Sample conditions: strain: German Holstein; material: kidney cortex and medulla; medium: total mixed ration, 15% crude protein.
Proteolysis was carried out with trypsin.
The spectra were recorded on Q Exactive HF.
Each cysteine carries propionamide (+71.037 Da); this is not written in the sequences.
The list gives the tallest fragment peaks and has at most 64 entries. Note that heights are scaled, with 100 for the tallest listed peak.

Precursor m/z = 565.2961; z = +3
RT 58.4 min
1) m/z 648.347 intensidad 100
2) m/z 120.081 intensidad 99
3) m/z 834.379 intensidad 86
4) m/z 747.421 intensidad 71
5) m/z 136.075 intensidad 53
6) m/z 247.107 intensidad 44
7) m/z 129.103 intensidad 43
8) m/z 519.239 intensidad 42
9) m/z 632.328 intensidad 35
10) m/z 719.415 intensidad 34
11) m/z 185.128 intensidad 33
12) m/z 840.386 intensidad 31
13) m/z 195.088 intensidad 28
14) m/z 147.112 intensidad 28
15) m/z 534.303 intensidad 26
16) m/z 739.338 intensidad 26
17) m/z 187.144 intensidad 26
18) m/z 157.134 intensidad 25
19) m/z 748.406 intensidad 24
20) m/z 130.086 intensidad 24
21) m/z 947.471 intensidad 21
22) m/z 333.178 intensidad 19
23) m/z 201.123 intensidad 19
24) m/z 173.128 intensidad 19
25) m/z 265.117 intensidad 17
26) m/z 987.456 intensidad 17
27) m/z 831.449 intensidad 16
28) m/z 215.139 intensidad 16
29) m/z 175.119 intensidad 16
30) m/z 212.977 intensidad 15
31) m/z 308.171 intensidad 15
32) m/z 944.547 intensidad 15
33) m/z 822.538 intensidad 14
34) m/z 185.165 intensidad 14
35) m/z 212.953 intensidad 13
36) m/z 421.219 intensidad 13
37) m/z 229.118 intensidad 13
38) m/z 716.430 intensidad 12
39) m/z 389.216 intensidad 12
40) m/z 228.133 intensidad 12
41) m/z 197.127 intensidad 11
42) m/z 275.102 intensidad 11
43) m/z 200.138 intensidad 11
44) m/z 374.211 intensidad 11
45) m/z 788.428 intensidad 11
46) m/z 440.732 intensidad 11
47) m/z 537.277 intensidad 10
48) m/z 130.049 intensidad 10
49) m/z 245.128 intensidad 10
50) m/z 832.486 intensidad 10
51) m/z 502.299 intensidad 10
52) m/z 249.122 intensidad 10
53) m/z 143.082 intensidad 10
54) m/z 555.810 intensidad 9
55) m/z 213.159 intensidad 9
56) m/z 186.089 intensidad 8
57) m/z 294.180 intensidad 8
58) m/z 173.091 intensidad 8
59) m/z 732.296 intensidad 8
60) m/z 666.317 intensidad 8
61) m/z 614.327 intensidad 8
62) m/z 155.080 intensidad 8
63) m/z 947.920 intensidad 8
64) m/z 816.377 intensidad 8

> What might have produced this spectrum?
RYTLNVLSDLGEGEK (confidence 99%)

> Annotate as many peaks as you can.
648.347 -> b5, 834.379 -> y8, 747.421 -> b6, 136.075 -> immonium Y, 129.103 -> y1-H2O, 519.239 -> y5, 632.328 -> y6, 147.112 -> y1, 534.303 -> b4, 130.086 -> y1-NH3, 947.471 -> y9, 333.178 -> y3, 421.219 -> b3, 374.211 -> b6++, 816.377 -> y8-H2O

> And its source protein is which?
Plastin-1 (PLS1, A6H742), residues 503 to 517.